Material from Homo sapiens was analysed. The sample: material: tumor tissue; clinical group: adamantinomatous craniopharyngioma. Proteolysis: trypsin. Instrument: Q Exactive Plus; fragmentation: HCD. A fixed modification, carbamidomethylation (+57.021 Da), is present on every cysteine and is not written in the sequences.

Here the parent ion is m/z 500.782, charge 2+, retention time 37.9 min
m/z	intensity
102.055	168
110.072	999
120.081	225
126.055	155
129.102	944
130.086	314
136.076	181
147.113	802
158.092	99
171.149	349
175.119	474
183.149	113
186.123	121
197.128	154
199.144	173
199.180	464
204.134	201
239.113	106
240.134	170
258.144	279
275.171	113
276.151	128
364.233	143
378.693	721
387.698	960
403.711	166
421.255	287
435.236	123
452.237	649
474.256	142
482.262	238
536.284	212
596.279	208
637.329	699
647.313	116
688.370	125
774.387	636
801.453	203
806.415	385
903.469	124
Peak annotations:
| m/z | ion |
|---|---|
| 110.072 | immonium H |
| 120.081 | immonium F |
| 158.092 | y1-NH3+ |
| 175.119 | y1+ |
| 199.180 | a2+ |
| 239.113 | int. HT |
| 364.233 | b3+ |
| 378.693 | y6-H2O++ |
| 387.698 | y6++ |
| 421.255 | y3+ |
| 435.236 | y7-H2O++ |
| 536.284 | y4+ |
| 637.329 | y5+ |
| 774.387 | y6+ |
Candidate: IIHTDVFR
Est. probability: 0.99
Other contenders: none in contention
PTMs: none; Molecular formula: C46H73N13O12; Monoisotopic mass: 999.5502 Da; Bond coverage: 5 of 7; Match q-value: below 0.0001; Protein's organism: Homo sapiens; Residues the ladder does not order: V6-F7